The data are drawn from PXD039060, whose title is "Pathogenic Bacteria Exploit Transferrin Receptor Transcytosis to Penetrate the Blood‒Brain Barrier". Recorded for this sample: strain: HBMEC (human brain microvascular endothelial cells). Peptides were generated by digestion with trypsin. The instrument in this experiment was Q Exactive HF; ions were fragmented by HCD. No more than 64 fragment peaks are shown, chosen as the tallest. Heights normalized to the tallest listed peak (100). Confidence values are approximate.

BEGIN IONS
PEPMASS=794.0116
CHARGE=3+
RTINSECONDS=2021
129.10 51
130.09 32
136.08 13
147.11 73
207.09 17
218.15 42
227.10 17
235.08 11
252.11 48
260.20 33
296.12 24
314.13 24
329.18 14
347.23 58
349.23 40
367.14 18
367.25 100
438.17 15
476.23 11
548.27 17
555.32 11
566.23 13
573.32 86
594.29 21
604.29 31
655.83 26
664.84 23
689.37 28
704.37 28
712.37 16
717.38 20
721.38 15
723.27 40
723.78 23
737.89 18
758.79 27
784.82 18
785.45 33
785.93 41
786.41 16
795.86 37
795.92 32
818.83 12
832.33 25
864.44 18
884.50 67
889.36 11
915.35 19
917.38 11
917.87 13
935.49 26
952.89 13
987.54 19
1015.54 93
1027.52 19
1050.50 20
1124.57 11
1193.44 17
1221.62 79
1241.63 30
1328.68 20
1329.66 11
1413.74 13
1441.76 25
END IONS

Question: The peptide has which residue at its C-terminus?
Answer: K (lysine).

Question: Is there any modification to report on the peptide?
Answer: No modifications to list.

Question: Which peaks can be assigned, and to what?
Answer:
y1 +K	147.11
y2 +A	218.15
y4 +EE	476.23
y6 +GA	604.29
y7 +L	717.38
y8 +F	864.44
y9 +A	935.49
y10 +D	1050.50
y11(2+) +H	594.29
b2 +HN	252.11
b3 +D	367.14
b4 +A	438.17
b5 +Q	566.23
b8 +SFD	915.35
b10 +YD	1193.44
b12(2+) +HD	723.27
b13(2+) +A	758.79
b14(2+) +F	832.33
b16(2+) +LG	917.38
b17(2+) +A	952.89
y1-H2O	129.10
y1-NH3	130.09
y3-H2O	329.18
b2-NH3	235.08
immonium Y	136.08
b16(2+)+i	917.87

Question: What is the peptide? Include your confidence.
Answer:
1) HNDAQSFDYDHDAFLGAEEAK, 99%

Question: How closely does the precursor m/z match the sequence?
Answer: The m/z should be 794.0086 in theory, so the error is +3.8 ppm.

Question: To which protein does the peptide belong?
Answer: Calumenin (CALU, O43852), residues 39 to 59.